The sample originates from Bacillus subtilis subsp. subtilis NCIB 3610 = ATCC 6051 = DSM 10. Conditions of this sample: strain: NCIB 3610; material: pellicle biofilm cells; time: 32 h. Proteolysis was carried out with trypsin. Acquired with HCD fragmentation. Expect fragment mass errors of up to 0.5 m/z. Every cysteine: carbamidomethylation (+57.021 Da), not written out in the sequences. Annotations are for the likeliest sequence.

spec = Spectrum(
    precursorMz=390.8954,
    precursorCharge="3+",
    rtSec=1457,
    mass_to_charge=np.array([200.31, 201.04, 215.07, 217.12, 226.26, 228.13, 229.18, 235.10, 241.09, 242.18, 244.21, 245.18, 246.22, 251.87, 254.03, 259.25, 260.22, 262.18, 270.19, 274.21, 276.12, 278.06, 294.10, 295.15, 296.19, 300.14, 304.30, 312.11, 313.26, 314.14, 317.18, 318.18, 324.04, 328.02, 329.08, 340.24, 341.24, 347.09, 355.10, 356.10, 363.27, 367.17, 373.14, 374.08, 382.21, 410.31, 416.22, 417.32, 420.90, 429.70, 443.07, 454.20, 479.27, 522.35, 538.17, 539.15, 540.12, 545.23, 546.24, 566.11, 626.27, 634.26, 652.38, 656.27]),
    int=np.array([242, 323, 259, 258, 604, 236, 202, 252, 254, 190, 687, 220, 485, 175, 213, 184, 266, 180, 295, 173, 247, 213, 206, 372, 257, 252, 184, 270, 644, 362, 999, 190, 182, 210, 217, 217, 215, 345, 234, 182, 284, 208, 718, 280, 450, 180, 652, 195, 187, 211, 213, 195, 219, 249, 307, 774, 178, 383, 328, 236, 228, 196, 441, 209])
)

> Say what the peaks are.
317.18 → y3+
416.22 → y4+
313.26 → b3+
246.22 → y2+
545.23 → y5+
626.27 → b6+
429.70 → y8++
417.32 → y4+ M+1
410.31 → b4+

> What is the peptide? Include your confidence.
AKIPSEEVAVK
Match confidence: very high, 99%
Could also be: none found

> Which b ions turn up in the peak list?
b3, b4 and b6.

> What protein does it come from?
Response regulator aspartate phosphatase J (rapJ, O34327), residues 3 to 13.

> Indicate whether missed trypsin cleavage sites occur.
1 skipped, after K2.